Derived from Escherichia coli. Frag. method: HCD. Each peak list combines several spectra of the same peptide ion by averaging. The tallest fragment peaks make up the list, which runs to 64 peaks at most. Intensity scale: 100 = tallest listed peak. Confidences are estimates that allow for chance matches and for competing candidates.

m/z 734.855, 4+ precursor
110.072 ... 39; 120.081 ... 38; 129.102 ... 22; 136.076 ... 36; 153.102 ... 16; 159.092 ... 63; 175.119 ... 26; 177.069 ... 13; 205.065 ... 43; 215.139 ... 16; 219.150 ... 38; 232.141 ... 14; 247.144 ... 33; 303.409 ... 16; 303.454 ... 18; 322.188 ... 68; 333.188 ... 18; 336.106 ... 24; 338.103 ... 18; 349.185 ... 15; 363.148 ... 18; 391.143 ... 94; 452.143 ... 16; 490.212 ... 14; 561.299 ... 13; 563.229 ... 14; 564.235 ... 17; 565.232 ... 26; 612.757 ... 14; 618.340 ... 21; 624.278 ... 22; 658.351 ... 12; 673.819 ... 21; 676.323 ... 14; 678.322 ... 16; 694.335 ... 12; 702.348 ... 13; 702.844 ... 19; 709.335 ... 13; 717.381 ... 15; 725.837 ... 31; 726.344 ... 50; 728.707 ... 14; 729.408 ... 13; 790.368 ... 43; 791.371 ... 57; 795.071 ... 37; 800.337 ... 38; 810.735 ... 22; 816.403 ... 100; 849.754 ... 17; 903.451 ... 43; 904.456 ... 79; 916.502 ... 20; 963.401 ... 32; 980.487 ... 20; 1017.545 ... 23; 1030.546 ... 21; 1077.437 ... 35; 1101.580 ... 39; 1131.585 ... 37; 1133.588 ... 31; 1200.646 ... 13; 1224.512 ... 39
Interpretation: M(+15.99)GWVPPM(+15.99)GSHSDALTHVANGQIVIC(+57.02)AR
Confidence in the match: strong
Other candidates: none close
Modified residues: oxidation on M1, oxidation on M7 and carbamidomethylation on C25
Formula: C125H198N38O38S3
Explained intensity: 33%
From protein: Recombination-associated protein RdgC (rdgC, P36767)
Residues: 43-69
Assigned peaks: {"175.119": "y1", "618.340": "y5", "916.502": "y8", "1030.546": "y9", "1101.580": "y10", "1200.646": "y11", "816.403": "y23+++", "205.065": "b2", "391.143": "b3", "490.212": "b4", "904.456": "y17-NH3++", "177.069": "a2", "363.148": "a3", "110.072": "immonium H", "159.092": "immonium W"}